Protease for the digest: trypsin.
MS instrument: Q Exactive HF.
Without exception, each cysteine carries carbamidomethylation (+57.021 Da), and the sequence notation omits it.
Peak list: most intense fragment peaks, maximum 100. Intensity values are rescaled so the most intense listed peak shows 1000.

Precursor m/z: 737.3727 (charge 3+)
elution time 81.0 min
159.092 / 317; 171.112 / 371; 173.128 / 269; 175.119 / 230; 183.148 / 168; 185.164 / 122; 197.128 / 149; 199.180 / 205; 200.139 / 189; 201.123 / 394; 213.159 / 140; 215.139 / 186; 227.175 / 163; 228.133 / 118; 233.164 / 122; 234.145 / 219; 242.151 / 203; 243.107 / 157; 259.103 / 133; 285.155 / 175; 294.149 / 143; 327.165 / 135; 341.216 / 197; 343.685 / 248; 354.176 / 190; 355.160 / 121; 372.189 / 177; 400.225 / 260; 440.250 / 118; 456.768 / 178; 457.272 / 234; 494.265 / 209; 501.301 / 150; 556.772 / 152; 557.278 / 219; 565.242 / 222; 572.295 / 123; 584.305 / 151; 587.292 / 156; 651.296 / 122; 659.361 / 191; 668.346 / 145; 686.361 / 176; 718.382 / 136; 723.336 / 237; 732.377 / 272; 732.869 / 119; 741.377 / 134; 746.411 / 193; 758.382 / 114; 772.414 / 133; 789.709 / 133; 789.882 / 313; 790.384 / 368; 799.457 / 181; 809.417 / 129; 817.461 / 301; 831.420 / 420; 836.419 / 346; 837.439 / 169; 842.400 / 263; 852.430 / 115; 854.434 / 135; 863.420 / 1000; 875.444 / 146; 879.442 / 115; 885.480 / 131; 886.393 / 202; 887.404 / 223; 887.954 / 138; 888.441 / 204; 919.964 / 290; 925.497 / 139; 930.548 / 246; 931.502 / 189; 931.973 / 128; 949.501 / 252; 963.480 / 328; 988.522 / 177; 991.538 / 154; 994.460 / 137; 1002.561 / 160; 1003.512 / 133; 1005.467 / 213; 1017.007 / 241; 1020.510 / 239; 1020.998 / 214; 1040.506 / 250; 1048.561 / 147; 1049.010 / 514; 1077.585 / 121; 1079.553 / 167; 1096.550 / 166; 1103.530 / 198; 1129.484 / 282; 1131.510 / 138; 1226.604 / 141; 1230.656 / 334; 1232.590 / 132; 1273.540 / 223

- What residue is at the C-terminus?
  K (lysine).

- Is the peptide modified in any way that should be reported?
  Yes. To report: oxidation on M18.

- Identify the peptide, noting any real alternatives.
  {"IGNSLFDEEGAKIINDLM(ox)SK": 0.99}

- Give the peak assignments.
  m/z 171.11: b2
m/z 234.15: y2
m/z 259.10: int(GNS)
m/z 285.16: b3
m/z 341.22: int(IIN)
m/z 354.18: b4-H2O
m/z 355.16: b4-NH3
m/z 372.19: b4
m/z 494.27: y4
m/z 723.34: y6
m/z 732.38: y13^2
m/z 789.88: y14^2
m/z 790.38: y14^2 13C
m/z 831.42: y15-CH4SO^2
m/z 836.42: y7
m/z 863.42: y15^2
m/z 919.96: y16^2
m/z 931.50: y8-H2O
m/z 949.50: y8
m/z 963.48: y17^2
m/z 1005.47: b9
m/z 1017.01: y19-CH4SO^2
m/z 1020.51: y18^2
m/z 1040.51: y19-NH3^2
m/z 1049.01: y19^2
m/z 1077.59: y9

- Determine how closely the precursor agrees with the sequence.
  Calculated m/z: 737.3718; error: +1.2 ppm.

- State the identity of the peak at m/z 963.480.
  Identity of m/z 963.480: y17^2 - the last 17 residues (SLFDEEGAKIINDLMSK), charge 2+.

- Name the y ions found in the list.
  y2, y4, y6, y7, y8, y9, y13, y14, y15, y16, y17, y18 and y19.